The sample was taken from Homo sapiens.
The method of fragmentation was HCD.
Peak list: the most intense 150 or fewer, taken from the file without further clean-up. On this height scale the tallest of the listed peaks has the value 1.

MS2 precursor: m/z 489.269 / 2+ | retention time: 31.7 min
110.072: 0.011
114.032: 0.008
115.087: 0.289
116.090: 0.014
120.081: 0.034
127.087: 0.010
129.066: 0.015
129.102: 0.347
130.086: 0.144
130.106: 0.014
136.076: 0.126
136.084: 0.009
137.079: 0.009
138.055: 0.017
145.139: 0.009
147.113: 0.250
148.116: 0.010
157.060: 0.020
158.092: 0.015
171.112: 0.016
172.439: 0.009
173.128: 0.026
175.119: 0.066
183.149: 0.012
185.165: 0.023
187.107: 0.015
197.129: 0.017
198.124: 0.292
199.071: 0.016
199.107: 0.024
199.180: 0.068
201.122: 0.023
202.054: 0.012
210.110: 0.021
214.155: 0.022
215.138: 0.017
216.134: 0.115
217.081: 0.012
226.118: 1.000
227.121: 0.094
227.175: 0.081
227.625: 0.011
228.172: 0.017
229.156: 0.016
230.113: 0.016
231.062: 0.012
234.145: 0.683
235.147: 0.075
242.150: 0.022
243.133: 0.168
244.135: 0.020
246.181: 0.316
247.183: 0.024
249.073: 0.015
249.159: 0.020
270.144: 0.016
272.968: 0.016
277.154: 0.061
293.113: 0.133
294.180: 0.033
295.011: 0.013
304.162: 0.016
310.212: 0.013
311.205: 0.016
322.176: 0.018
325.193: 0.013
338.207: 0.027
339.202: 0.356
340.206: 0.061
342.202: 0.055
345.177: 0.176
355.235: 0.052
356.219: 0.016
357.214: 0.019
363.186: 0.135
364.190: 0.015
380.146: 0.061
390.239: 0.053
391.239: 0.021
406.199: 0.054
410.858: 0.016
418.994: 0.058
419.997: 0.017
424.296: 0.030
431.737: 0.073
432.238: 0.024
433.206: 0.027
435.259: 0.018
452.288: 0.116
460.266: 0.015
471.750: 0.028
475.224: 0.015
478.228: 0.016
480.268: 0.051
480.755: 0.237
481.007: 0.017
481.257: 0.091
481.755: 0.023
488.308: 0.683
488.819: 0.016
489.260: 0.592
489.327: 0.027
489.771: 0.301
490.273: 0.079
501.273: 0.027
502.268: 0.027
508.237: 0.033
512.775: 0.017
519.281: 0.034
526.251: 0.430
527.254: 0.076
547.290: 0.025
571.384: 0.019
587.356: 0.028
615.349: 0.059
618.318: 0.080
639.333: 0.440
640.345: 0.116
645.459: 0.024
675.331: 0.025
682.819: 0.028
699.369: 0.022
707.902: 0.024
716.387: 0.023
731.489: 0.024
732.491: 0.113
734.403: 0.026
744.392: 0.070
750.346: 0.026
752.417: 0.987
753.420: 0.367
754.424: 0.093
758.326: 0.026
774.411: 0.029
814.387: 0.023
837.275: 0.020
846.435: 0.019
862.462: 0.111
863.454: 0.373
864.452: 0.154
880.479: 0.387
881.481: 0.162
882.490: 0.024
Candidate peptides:
1. PQLLYESK: firm
Molecular formula: C45H72N10O14
Calculated mass: 976.5229 Da
Residues whose order the peaks leave open: none
What each peak is:
y1-H2O: 129.102
y1-NH3: 130.086
y1-H2O 13C: 130.106
imm Y: 136.076
imm Y 13C: 137.079
y1: 147.113
y1 13C: 148.116
a2: 198.124
int. ES-H2O: 199.071
int. LL-CO: 199.180
int. QL-CO: 214.155
y2-H2O: 216.134
int. ES: 217.081
b2: 226.118
b2 13C: 227.121
int. LL: 227.175
y2: 234.145
y2 13C: 235.147
int. QL: 242.150
int. LY-CO: 249.159
int. LY: 277.154
int. YE: 293.113
a3: 311.205
b3-NH3: 322.176
b3: 339.202
b3 13C: 340.206
y3-H2O: 345.177
int. QLL: 355.235
y3: 363.186
y3 13C: 364.190
int. YES: 380.146
int. LLY: 390.239
int. LLY 13C: 391.239
int. LYE: 406.199
y7-H2O++: 431.737
y7-H2O++ 13C: 432.238
b4-NH3: 435.259
b4: 452.288
parent-H2O++: 480.268
parent-NH3++: 480.755
parent-NH3++ 13C: 481.257
parent-NH3++ 13C2: 481.755
y4-H2O: 508.237
int. LLYE: 519.281
y4: 526.251
y4 13C: 527.254
a5: 587.356
b5: 615.349
y5: 639.333
y6-H2O: 734.403
b6: 744.392
y6: 752.417
y6 13C: 753.420
y6 13C2: 754.424
y7-H2O: 862.462
y7-NH3: 863.454
y7-NH3 13C: 864.452
y7: 880.479
y7 13C: 881.481
y7 13C2: 882.490